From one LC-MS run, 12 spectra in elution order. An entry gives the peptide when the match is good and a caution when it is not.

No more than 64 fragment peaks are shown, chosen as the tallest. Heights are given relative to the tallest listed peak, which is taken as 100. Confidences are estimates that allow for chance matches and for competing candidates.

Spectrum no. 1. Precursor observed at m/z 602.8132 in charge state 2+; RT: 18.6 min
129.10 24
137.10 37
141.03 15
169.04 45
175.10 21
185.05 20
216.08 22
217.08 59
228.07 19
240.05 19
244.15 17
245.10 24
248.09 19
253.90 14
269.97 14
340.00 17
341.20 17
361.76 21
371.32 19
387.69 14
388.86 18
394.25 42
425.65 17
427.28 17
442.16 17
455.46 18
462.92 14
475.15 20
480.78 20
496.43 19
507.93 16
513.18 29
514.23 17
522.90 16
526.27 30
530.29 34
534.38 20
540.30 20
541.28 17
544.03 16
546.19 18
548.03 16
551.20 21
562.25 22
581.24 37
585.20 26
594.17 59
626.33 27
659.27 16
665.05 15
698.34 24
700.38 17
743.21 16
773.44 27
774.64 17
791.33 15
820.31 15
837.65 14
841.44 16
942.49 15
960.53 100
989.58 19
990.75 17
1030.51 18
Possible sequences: {"LMGEDEK[Label:13C(6)15N(2)]PAAK[Label:13C(6)15N(2)]": "99%"}
Identified fragments:
129.10 24 ?
137.10 37 y1-18
141.03 15 ?
169.04 45 ?
175.10 21 ?
185.05 20 ?
216.08 22 ?
217.08 59 a2
228.07 19 ?
240.05 19 ?
244.15 17 ?
245.10 24 b2
248.09 19 ?
253.90 14 ?
269.97 14 ?
340.00 17 ?
341.20 17 ?
361.76 21 ?
371.32 19 ?
387.69 14 y7(2+)
388.86 18 ?
394.25 42 y4
425.65 17 ?
427.28 17 ?
442.16 17 ?
455.46 18 ?
462.92 14 ?
475.15 20 ?
480.78 20 y9(2+)
496.43 19 ?
507.93 16 ?
513.18 29 ?
514.23 17 ?
522.90 16 ?
526.27 30 ?
530.29 34 y5
534.38 20 ?
540.30 20 ?
541.28 17 ?
544.03 16 ?
546.19 18 b5
548.03 16 ?
551.20 21 ?
562.25 22 ?
581.24 37 ?
585.20 26 ?
594.17 59 prec-18(2+)
626.33 27 ?
659.27 16 y6
665.05 15 ?
698.34 24 ?
700.38 17 ?
743.21 16 ?
773.44 27 ?
774.64 17 ?
791.33 15 ?
820.31 15 ?
837.65 14 ?
841.44 16 ?
942.49 15 y9-18
960.53 100 y9
989.58 19 ?
990.75 17 ?
1030.51 18 ?

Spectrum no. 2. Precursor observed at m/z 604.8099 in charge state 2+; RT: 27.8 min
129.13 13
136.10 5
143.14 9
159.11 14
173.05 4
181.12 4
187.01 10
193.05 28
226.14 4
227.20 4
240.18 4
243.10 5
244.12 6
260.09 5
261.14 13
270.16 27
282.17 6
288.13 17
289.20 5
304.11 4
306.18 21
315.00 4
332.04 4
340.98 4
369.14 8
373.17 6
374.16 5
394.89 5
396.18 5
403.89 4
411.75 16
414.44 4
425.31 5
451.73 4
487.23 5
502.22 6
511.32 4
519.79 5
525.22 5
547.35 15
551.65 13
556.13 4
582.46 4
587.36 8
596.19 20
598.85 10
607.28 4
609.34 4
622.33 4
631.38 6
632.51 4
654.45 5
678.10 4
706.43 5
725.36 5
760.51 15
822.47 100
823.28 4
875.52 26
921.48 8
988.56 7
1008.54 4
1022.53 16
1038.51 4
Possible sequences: {"SVTVPEAENPR[Label:13C(6)15N(4)]": "99%"}
Identified fragments:
129.13 13 ?
136.10 5 ?
143.14 9 ?
159.11 14 a2
173.05 4 ?
181.12 4 ?
187.01 10 b2
193.05 28 ?
226.14 4 ?
227.20 4 ?
240.18 4 ?
243.10 5 ?
244.12 6 ?
260.09 5 a3
261.14 13 ?
270.16 27 b3-18
282.17 6 y2
288.13 17 b3
289.20 5 ?
304.11 4 ?
306.18 21 ?
315.00 4 ?
332.04 4 ?
340.98 4 ?
369.14 8 b4-18
373.17 6 ?
374.16 5 ?
394.89 5 ?
396.18 5 y3
403.89 4 ?
411.75 16 y7(2+)
414.44 4 ?
425.31 5 ?
451.73 4 ?
487.23 5 ?
502.22 6 ?
511.32 4 ?
519.79 5 ?
525.22 5 y4
547.35 15 ?
551.65 13 ?
556.13 4 ?
582.46 4 ?
587.36 8 ?
596.19 20 ?
598.85 10 ?
607.28 4 ?
609.34 4 ?
622.33 4 ?
631.38 6 ?
632.51 4 ?
654.45 5 ?
678.10 4 ?
706.43 5 ?
725.36 5 y6
760.51 15 ?
822.47 100 y7
823.28 4 y7 isotope
875.52 26 ?
921.48 8 y8
988.56 7 ?
1008.54 4 ?
1022.53 16 y9
1038.51 4 ?

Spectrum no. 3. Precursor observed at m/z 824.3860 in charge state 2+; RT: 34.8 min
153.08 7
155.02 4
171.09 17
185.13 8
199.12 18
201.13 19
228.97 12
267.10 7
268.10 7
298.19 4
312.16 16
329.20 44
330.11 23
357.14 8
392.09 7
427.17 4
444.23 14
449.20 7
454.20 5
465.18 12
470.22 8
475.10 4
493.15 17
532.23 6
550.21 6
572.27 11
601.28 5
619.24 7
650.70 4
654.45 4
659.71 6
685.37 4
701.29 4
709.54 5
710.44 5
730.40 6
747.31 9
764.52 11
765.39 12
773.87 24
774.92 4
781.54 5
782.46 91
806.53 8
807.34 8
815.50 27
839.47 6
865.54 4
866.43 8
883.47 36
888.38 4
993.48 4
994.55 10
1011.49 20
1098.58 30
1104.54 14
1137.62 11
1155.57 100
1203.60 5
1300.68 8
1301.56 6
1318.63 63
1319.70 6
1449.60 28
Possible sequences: {"TPMYGSQTPLQDGSR[Label:13C(6)15N(4)]": "99%"}
Identified fragments:
153.08 7 ?
155.02 4 ?
171.09 17 a2
185.13 8 y1
199.12 18 b2
201.13 19 ?
228.97 12 ?
267.10 7 ?
268.10 7 ?
298.19 4 ?
312.16 16 b3-18 or y3-17
329.20 44 y3
330.11 23 ?
357.14 8 ?
392.09 7 ?
427.17 4 y4-17
444.23 14 y4
449.20 7 ?
454.20 5 ?
465.18 12 a4
470.22 8 ?
475.10 4 b4-18
493.15 17 b4
532.23 6 b5-18
550.21 6 b5
572.27 11 y5
601.28 5 ?
619.24 7 b6-18
650.70 4 ?
654.45 4 ?
659.71 6 ?
685.37 4 y6
701.29 4 ?
709.54 5 ?
710.44 5 ?
730.40 6 ?
747.31 9 b7-18
764.52 11 ?
765.39 12 b7 or y7-17
773.87 24 y14(2+)
774.92 4 ?
781.54 5 ?
782.46 91 y7
806.53 8 ?
807.34 8 ?
815.50 27 prec-18(2+)
839.47 6 ?
865.54 4 y8-18
866.43 8 ?
883.47 36 y8
888.38 4 ?
993.48 4 y9-18
994.55 10 y9-17
1011.49 20 y9
1098.58 30 y10
1104.54 14 ?
1137.62 11 y11-18
1155.57 100 y11
1203.60 5 ?
1300.68 8 y12-18
1301.56 6 ?
1318.63 63 y12
1319.70 6 ?
1449.60 28 y13

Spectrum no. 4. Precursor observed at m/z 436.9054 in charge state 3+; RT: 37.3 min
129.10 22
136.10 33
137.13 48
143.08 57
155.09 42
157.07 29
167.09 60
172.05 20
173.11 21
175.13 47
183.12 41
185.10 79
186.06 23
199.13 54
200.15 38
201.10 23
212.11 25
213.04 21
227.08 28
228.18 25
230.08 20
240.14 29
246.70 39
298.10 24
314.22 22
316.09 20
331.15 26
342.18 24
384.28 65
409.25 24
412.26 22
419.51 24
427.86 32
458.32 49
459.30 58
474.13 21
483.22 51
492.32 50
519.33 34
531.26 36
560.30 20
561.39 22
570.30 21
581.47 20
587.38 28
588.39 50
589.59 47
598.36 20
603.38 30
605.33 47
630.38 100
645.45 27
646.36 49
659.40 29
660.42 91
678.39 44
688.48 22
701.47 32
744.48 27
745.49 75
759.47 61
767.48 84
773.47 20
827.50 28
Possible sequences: {"LNNSLHFAQVR[Label:13C(6)15N(4)]": "99%"}
Identified fragments:
129.10 22 ?
136.10 33 ?
137.13 48 ?
143.08 57 ?
155.09 42 ?
157.07 29 ?
167.09 60 y1-18
172.05 20 ?
173.11 21 ?
175.13 47 ?
183.12 41 ?
185.10 79 y1
186.06 23 ?
199.13 54 ?
200.15 38 ?
201.10 23 ?
212.11 25 ?
213.04 21 ?
227.08 28 ?
228.18 25 ?
230.08 20 ?
240.14 29 ?
246.70 39 ?
298.10 24 ?
314.22 22 a3
316.09 20 y5(2+)
331.15 26 ?
342.18 24 b3
384.28 65 y6(2+)
409.25 24 ?
412.26 22 y3
419.51 24 ?
427.86 32 ?
458.32 49 ?
459.30 58 ?
474.13 21 ?
483.22 51 y4
492.32 50 ?
519.33 34 ?
531.26 36 ?
560.30 20 ?
561.39 22 ?
570.30 21 ?
581.47 20 ?
587.38 28 ?
588.39 50 ?
589.59 47 ?
598.36 20 y10(2+)
603.38 30 ?
605.33 47 ?
630.38 100 y5
645.45 27 ?
646.36 49 ?
659.40 29 ?
660.42 91 ?
678.39 44 ?
688.48 22 ?
701.47 32 ?
744.48 27 ?
745.49 75 ?
759.47 61 ?
767.48 84 y6
773.47 20 ?
827.50 28 ?

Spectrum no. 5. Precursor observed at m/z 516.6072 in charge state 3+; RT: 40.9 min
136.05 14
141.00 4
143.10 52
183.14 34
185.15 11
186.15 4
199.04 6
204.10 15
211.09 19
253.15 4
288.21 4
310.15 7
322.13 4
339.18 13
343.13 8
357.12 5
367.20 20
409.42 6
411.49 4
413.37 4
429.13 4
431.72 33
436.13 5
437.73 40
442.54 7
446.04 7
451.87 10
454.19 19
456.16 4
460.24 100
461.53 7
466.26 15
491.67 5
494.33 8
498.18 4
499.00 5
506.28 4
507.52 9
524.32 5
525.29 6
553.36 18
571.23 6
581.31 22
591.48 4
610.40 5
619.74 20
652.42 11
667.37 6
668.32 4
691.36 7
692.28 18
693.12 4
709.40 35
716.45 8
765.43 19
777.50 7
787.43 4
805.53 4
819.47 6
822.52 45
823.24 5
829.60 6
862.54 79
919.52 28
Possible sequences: {"LVPPPEETYSLHR[Label:13C(6)15N(4)]": "35%"}
Identified fragments:
136.05 14 imm Y
141.00 4 ?
143.10 52 ?
183.14 34 ?
185.15 11 y1
186.15 4 ?
199.04 6 ?
204.10 15 b4(2+)
211.09 19 ?
253.15 4 ?
288.21 4 ?
310.15 7 b3
322.13 4 y2
339.18 13 ?
343.13 8 ?
357.12 5 ?
367.20 20 ?
409.42 6 ?
411.49 4 ?
413.37 4 ?
429.13 4 ?
431.72 33 ?
436.13 5 ?
437.73 40 ?
442.54 7 ?
446.04 7 ?
451.87 10 ?
454.19 19 ?
456.16 4 ?
460.24 100 ?
461.53 7 ?
466.26 15 ?
491.67 5 ?
494.33 8 ?
498.18 4 ?
499.00 5 ?
506.28 4 ?
507.52 9 ?
524.32 5 ?
525.29 6 ?
553.36 18 ?
571.23 6 y9(2+)
581.31 22 ?
591.48 4 ?
610.40 5 ?
619.74 20 y10(2+)
652.42 11 ?
667.37 6 y5-18
668.32 4 ?
691.36 7 ?
692.28 18 ?
693.12 4 ?
709.40 35 ?
716.45 8 ?
765.43 19 ?
777.50 7 ?
787.43 4 ?
805.53 4 ?
819.47 6 ?
822.52 45 ?
823.24 5 ?
829.60 6 ?
862.54 79 ?
919.52 28 ?

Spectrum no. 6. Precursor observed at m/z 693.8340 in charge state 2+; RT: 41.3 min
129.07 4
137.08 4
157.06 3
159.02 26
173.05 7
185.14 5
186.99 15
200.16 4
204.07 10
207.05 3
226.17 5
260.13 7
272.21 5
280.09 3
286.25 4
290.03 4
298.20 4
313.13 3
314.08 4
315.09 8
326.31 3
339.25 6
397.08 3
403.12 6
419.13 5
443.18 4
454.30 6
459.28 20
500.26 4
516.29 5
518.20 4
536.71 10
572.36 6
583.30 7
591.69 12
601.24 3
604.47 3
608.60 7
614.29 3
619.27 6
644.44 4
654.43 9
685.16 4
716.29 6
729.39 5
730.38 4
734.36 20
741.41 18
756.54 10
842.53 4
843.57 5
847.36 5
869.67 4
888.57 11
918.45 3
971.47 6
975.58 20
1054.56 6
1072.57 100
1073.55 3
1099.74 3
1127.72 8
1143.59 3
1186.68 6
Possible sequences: {"DAQPSFSAEDIAK[Label:13C(6)15N(2)]": "99%"}
Identified fragments:
129.07 4 ?
137.08 4 y1-18
157.06 3 ?
159.02 26 a2
173.05 7 ?
185.14 5 ?
186.99 15 b2
200.16 4 ?
204.07 10 ?
207.05 3 ?
226.17 5 y2
260.13 7 ?
272.21 5 ?
280.09 3 ?
286.25 4 ?
290.03 4 ?
298.20 4 b3-17
313.13 3 ?
314.08 4 ?
315.09 8 b3
326.31 3 ?
339.25 6 y3
397.08 3 ?
403.12 6 ?
419.13 5 ?
443.18 4 ?
454.30 6 y4
459.28 20 ?
500.26 4 ?
516.29 5 ?
518.20 4 ?
536.71 10 y10(2+)
572.36 6 ?
583.30 7 y5
591.69 12 ?
601.24 3 ?
604.47 3 ?
608.60 7 ?
614.29 3 ?
619.27 6 ?
644.44 4 ?
654.43 9 y6
685.16 4 ?
716.29 6 b7-17
729.39 5 ?
730.38 4 ?
734.36 20 ?
741.41 18 y7
756.54 10 ?
842.53 4 ?
843.57 5 ?
847.36 5 ?
869.67 4 ?
888.57 11 y8
918.45 3 ?
971.47 6 ?
975.58 20 y9
1054.56 6 y10-18
1072.57 100 y10
1073.55 3 y10 isotope
1099.74 3 ?
1127.72 8 ?
1143.59 3 b11-18
1186.68 6 ?

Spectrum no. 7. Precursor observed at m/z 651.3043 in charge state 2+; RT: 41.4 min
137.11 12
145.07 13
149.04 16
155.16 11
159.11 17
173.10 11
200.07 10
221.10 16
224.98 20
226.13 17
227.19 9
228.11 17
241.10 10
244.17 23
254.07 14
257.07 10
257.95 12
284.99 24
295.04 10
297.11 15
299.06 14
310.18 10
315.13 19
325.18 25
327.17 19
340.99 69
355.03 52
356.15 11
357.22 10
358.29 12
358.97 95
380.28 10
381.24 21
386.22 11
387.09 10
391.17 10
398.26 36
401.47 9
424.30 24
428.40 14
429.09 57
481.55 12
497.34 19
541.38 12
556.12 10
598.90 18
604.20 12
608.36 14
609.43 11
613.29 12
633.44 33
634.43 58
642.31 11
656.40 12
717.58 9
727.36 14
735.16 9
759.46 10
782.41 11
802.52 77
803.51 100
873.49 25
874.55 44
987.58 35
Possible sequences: {"DAQEMADSLGVR[Label:13C(6)15N(4)]": "55%"}
Identified fragments:
137.11 12 ?
145.07 13 ?
149.04 16 ?
155.16 11 ?
159.11 17 a2
173.10 11 ?
200.07 10 ?
221.10 16 ?
224.98 20 ?
226.13 17 ?
227.19 9 ?
228.11 17 ?
241.10 10 ?
244.17 23 ?
254.07 14 ?
257.07 10 ?
257.95 12 ?
284.99 24 ?
295.04 10 ?
297.11 15 b3-18
299.06 14 ?
310.18 10 ?
315.13 19 b3
325.18 25 ?
327.17 19 ?
340.99 69 y3
355.03 52 ?
356.15 11 ?
357.22 10 ?
358.29 12 ?
358.97 95 ?
380.28 10 ?
381.24 21 ?
386.22 11 ?
387.09 10 ?
391.17 10 ?
398.26 36 ?
401.47 9 ?
424.30 24 ?
428.40 14 ?
429.09 57 ?
481.55 12 ?
497.34 19 ?
541.38 12 y5
556.12 10 ?
598.90 18 ?
604.20 12 ?
608.36 14 ?
609.43 11 ?
613.29 12 ?
633.44 33 ?
634.43 58 ?
642.31 11 prec-18(2+)
656.40 12 y6
717.58 9 ?
727.36 14 y7
735.16 9 ?
759.46 10 ?
782.41 11 ?
802.52 77 ?
803.51 100 ?
873.49 25 ?
874.55 44 ?
987.58 35 y9

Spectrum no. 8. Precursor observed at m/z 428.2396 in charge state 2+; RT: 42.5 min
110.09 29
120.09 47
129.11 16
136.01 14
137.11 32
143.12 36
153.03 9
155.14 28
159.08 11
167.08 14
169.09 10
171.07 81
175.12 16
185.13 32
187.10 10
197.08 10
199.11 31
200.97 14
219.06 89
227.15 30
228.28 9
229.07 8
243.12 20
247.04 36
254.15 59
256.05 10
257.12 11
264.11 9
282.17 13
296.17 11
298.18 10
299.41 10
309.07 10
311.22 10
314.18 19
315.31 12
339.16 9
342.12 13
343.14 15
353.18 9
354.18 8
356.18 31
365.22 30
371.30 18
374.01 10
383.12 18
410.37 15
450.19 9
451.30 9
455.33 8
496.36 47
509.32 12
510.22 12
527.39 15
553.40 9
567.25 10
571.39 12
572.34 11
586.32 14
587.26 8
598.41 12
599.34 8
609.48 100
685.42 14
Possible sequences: {"DMLLEVK[Label:13C(6)15N(2)]": "99%"}
Identified fragments:
110.09 29 ?
120.09 47 ?
129.11 16 ?
136.01 14 ?
137.11 32 y1-18
143.12 36 ?
153.03 9 ?
155.14 28 y1
159.08 11 ?
167.08 14 ?
169.09 10 ?
171.07 81 ?
175.12 16 ?
185.13 32 ?
187.10 10 ?
197.08 10 ?
199.11 31 ?
200.97 14 ?
219.06 89 a2
227.15 30 ?
228.28 9 ?
229.07 8 ?
243.12 20 ?
247.04 36 b2
254.15 59 y2
256.05 10 ?
257.12 11 ?
264.11 9 ?
282.17 13 ?
296.17 11 ?
298.18 10 ?
299.41 10 ?
309.07 10 ?
311.22 10 ?
314.18 19 ?
315.31 12 ?
339.16 9 ?
342.12 13 b3-18
343.14 15 ?
353.18 9 ?
354.18 8 ?
356.18 31 ?
365.22 30 ?
371.30 18 ?
374.01 10 ?
383.12 18 y3
410.37 15 ?
450.19 9 ?
451.30 9 ?
455.33 8 ?
496.36 47 y4
509.32 12 ?
510.22 12 ?
527.39 15 ?
553.40 9 ?
567.25 10 ?
571.39 12 ?
572.34 11 ?
586.32 14 ?
587.26 8 ?
598.41 12 ?
599.34 8 ?
609.48 100 y5
685.42 14 ?

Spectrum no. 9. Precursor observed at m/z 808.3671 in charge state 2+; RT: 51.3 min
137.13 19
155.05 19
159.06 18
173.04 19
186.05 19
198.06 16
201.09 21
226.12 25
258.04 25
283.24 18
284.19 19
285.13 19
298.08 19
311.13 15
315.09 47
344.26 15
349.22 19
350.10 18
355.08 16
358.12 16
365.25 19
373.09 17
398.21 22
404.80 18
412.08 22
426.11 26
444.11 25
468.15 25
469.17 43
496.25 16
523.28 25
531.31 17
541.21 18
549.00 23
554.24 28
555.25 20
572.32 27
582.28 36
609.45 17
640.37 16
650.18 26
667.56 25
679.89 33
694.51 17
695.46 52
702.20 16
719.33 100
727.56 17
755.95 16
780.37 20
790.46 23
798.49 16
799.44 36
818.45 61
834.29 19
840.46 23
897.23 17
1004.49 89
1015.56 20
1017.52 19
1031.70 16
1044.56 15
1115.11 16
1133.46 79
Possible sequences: {"AEGPQEWVFQEC[Carbamidomethyl]K[Label:13C(6)15N(2)]": "99%"}
Identified fragments:
137.13 19 y1-18
155.05 19 y1
159.06 18 imm W
173.04 19 a2
186.05 19 ?
198.06 16 ?
201.09 21 b2
226.12 25 ?
258.04 25 b3
283.24 18 ?
284.19 19 ?
285.13 19 ?
298.08 19 y2-17
311.13 15 ?
315.09 47 y2
344.26 15 ?
349.22 19 ?
350.10 18 ?
355.08 16 b4
358.12 16 ?
365.25 19 ?
373.09 17 ?
398.21 22 ?
404.80 18 ?
412.08 22 ?
426.11 26 ?
444.11 25 y3
468.15 25 ?
469.17 43 ?
496.25 16 ?
523.28 25 ?
531.31 17 ?
541.21 18 ?
549.00 23 ?
554.24 28 y4-18
555.25 20 ?
572.32 27 y4
582.28 36 ?
609.45 17 ?
640.37 16 ?
650.18 26 ?
667.56 25 ?
679.89 33 y10(2+)
694.51 17 ?
695.46 52 ?
702.20 16 ?
719.33 100 y5
727.56 17 ?
755.95 16 ?
780.37 20 b7-18
790.46 23 ?
798.49 16 ?
799.44 36 prec-18(2+)
818.45 61 y6
834.29 19 ?
840.46 23 ?
897.23 17 ?
1004.49 89 y7
1015.56 20 ?
1017.52 19 ?
1031.70 16 ?
1044.56 15 b9
1115.11 16 ?
1133.46 79 y8

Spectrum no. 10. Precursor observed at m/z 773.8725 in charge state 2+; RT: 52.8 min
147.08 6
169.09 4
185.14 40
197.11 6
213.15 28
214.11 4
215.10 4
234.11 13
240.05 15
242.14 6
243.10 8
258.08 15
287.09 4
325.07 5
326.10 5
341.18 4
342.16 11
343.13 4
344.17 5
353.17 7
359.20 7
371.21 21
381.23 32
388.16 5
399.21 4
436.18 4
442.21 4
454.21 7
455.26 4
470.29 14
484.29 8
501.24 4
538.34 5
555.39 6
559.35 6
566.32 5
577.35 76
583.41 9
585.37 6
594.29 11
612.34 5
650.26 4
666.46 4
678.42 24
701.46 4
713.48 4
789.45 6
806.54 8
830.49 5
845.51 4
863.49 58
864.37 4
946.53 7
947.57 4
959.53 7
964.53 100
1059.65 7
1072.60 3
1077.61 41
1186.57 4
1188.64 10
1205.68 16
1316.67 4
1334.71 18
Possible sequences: {"SLC[Carbamidomethyl]NLEESITSAGR[Label:13C(6)15N(4)]": "75%"}
Identified fragments:
147.08 6 ?
169.09 4 ?
185.14 40 y1
197.11 6 ?
213.15 28 ?
214.11 4 ?
215.10 4 ?
234.11 13 ?
240.05 15 ?
242.14 6 y2
243.10 8 ?
258.08 15 ?
287.09 4 ?
325.07 5 ?
326.10 5 ?
341.18 4 ?
342.16 11 y7-18(2+)
343.13 4 ?
344.17 5 ?
353.17 7 ?
359.20 7 ?
371.21 21 ?
381.23 32 ?
388.16 5 ?
399.21 4 ?
436.18 4 ?
442.21 4 ?
454.21 7 ?
455.26 4 ?
470.29 14 ?
484.29 8 y5-17
501.24 4 y5
538.34 5 ?
555.39 6 ?
559.35 6 ?
566.32 5 ?
577.35 76 ?
583.41 9 ?
585.37 6 ?
594.29 11 y11(2+)
612.34 5 ?
650.26 4 ?
666.46 4 ?
678.42 24 ?
701.46 4 y7
713.48 4 ?
789.45 6 ?
806.54 8 ?
830.49 5 y8
845.51 4 ?
863.49 58 ?
864.37 4 ?
946.53 7 ?
947.57 4 ?
959.53 7 y9
964.53 100 ?
1059.65 7 ?
1072.60 3 y10
1077.61 41 ?
1186.57 4 y11
1188.64 10 ?
1205.68 16 ?
1316.67 4 ?
1334.71 18 a13

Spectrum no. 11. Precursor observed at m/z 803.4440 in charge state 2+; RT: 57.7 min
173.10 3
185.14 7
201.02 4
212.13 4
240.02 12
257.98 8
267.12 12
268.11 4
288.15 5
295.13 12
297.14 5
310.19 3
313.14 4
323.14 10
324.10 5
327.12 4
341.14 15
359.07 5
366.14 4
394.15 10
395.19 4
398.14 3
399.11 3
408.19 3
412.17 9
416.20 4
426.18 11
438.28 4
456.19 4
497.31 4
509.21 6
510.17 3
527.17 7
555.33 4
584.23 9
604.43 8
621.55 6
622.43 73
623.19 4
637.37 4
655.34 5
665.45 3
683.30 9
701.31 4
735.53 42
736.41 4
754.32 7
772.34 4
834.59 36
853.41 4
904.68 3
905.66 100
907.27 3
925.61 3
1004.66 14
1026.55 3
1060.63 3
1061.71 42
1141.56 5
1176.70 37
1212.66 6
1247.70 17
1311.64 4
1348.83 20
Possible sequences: {"EQTADGVAVIPVLQR[Label:13C(6)15N(4)]": "99%"}
Identified fragments:
173.10 3 ?
185.14 7 y1
201.02 4 ?
212.13 4 ?
240.02 12 b2-18
257.98 8 b2
267.12 12 ?
268.11 4 ?
288.15 5 ?
295.13 12 y2-18
297.14 5 ?
310.19 3 ?
313.14 4 y2
323.14 10 ?
324.10 5 ?
327.12 4 ?
341.14 15 b3-18
359.07 5 b3
366.14 4 ?
394.15 10 ?
395.19 4 ?
398.14 3 ?
399.11 3 ?
408.19 3 y3-18
412.17 9 b4-18
416.20 4 ?
426.18 11 y3
438.28 4 ?
456.19 4 ?
497.31 4 ?
509.21 6 ?
510.17 3 ?
527.17 7 b5-18
555.33 4 ?
584.23 9 b6-18
604.43 8 y5-18
621.55 6 ?
622.43 73 y5
623.19 4 ?
637.37 4 ?
655.34 5 ?
665.45 3 ?
683.30 9 b7-18
701.31 4 b7
735.53 42 y6
736.41 4 y6 isotope
754.32 7 b8-18
772.34 4 b8
834.59 36 y7
853.41 4 b9-18
904.68 3 ?
905.66 100 y8
907.27 3 ?
925.61 3 ?
1004.66 14 y9
1026.55 3 ?
1060.63 3 ?
1061.71 42 y10
1141.56 5 ?
1176.70 37 y11
1212.66 6 ?
1247.70 17 y12
1311.64 4 ?
1348.83 20 y13

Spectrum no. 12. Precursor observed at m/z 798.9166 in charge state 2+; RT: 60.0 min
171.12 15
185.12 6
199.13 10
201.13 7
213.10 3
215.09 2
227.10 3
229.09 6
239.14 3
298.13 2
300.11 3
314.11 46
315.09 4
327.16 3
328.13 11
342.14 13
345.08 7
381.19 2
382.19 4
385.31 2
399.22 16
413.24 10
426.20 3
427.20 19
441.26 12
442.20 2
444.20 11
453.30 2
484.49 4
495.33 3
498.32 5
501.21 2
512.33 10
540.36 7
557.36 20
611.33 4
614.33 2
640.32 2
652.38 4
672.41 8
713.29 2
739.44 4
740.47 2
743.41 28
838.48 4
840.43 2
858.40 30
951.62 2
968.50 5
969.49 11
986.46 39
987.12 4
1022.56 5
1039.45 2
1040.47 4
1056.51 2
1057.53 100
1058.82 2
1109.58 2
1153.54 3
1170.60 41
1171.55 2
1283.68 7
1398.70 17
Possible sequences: {"VVDLLAQDADIVC[Carbamidomethyl]R[Label:13C(6)15N(4)]": "99%"}
Identified fragments:
171.12 15 a2
185.12 6 y1
199.13 10 b2
201.13 7 ?
213.10 3 ?
215.09 2 ?
227.10 3 ?
229.09 6 ?
239.14 3 ?
298.13 2 ?
300.11 3 ?
314.11 46 b3
315.09 4 ?
327.16 3 y2-18
328.13 11 y2-17
342.14 13 ?
345.08 7 y2
381.19 2 ?
382.19 4 ?
385.31 2 ?
399.22 16 a4
413.24 10 ?
426.20 3 y3-18
427.20 19 b4 or y3-17
441.26 12 ?
442.20 2 ?
444.20 11 y3
453.30 2 ?
484.49 4 ?
495.33 3 ?
498.32 5 ?
501.21 2 ?
512.33 10 a5
540.36 7 b5
557.36 20 y4
611.33 4 b6
614.33 2 ?
640.32 2 ?
652.38 4 ?
672.41 8 y5
713.29 2 ?
739.44 4 b7
740.47 2 b7 isotope
743.41 28 y6
838.48 4 ?
840.43 2 y7-18
858.40 30 y7
951.62 2 ?
968.50 5 y8-18
969.49 11 y8-17
986.46 39 y8
987.12 4 ?
1022.56 5 b10-18
1039.45 2 y9-18
1040.47 4 ?
1056.51 2 ?
1057.53 100 y9
1058.82 2 ?
1109.58 2 ?
1153.54 3 ?
1170.60 41 y10
1171.55 2 y10 isotope
1283.68 7 y11
1398.70 17 y12

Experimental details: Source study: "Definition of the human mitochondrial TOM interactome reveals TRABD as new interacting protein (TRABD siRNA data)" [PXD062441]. Sample origin: Homo sapiens. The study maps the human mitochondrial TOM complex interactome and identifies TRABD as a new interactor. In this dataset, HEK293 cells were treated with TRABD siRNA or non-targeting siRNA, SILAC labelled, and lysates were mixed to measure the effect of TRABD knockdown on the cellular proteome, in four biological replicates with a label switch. The sample: strain: HEK293 Flp-In T-REx; material: whole cell lysate; medium: SILAC DMEM high glucose with 10% dialyzed FBS; time: 72 h after siRNA transfection; silac mix: TRABD siRNA versus non-targeting siRNA. Proteins were cut into peptides with trypsin. Mass spectrometer Orbitrap Ascend, fragmentation HCD. The fragment scans are low resolution (about ±0.5 m/z).